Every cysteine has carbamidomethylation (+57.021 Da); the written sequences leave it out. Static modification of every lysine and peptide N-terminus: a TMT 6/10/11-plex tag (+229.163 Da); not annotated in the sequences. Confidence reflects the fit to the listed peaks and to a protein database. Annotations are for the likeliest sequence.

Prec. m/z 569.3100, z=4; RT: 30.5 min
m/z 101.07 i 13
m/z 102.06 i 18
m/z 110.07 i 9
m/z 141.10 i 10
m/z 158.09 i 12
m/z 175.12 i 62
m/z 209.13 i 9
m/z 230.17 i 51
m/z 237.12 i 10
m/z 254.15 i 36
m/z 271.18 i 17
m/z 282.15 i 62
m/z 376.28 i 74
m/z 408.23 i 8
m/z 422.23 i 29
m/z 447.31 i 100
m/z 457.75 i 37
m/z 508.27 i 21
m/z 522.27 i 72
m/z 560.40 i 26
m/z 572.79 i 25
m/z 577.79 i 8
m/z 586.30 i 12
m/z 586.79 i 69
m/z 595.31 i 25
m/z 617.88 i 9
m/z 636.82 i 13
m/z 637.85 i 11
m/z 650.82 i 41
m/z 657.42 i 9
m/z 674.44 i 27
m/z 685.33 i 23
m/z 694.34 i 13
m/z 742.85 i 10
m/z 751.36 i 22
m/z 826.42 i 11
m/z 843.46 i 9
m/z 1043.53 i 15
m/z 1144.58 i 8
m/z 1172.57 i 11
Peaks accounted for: y_2 at 447.31, y_1 at 376.28, b_7^2 at 522.27, b_8^2 at 586.79, whole tag at 230.17, b_9^2 at 650.82, b_6^2 at 457.75, b_5^2 at 422.23, y_4 at 674.44, y_3 at 560.40, b_10-H2O^2 at 685.33, b_11^2 at 751.36, imm E at 102.06, b_7 at 1043.53, b_10^2 at 694.34, imm Q at 101.07, b_5-NH3 at 826.42, b_8 at 1172.57, b_11-NH3^2 at 742.85, y_4-NH3 at 657.42, b_5 at 843.46, b_8-H2O^2 at 577.79, a_8 at 1144.58
Putative peptide: RQAEEAEEQSNVNLAK (confidence 99%)
Modified residues: only the fixed ones
Elemental formula: C89[13C]8H162N26[15N]2O34
Monoisotopic mass: 2273.2017 Da
Intensity explained: 67%
Cleavages seen: 11 of 15
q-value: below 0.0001

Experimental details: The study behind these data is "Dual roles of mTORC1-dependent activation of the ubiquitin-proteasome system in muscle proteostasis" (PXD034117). Derived from Mus musculus. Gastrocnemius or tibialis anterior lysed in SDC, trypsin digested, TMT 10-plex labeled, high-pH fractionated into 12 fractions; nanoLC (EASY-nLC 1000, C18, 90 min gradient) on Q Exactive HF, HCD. The sample: material: skeletal muscle. Proteolytic enzyme: trypsin. The experiment used Q Exactive HF as its mass spectrometer.